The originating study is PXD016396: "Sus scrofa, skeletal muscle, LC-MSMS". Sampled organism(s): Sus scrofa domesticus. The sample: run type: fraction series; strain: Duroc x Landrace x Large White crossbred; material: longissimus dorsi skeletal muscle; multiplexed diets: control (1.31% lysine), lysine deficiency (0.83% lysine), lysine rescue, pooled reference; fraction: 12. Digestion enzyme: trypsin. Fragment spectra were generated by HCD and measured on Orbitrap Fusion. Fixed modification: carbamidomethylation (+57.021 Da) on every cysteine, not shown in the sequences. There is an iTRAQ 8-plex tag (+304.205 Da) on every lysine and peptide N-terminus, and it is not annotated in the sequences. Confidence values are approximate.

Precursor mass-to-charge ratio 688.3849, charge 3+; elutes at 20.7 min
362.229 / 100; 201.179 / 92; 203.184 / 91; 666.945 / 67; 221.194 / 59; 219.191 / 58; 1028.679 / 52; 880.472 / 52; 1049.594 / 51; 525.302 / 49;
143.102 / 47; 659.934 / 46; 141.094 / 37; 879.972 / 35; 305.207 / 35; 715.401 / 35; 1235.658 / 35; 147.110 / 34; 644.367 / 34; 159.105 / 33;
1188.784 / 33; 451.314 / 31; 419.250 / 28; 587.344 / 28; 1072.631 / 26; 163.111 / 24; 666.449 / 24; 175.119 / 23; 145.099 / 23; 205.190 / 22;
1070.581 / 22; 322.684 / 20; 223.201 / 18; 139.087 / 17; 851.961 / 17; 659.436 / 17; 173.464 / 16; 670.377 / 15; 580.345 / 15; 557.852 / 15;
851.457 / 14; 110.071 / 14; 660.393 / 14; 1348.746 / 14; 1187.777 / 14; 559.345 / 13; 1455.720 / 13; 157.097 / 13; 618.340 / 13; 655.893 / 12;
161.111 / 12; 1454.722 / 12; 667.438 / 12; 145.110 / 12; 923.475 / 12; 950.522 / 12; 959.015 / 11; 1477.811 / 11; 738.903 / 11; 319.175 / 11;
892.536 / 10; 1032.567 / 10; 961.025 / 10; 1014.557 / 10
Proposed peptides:
1) GPQGALGEP(+15.99)GKQGSR | favoured
Peak assignments: b1 362.229; y7 1049.594; y7^2+ 525.302; b5 715.401; y9 1235.658; b4 644.367; b3 587.344; y1 175.119; y14^2+ iso1 851.961; y14^2+ 851.457; y10 1348.746; a3 559.345; y9^2+ 618.340; y12^2+ 738.903; y3 319.175; y7-NH3 1032.567; b8 1014.557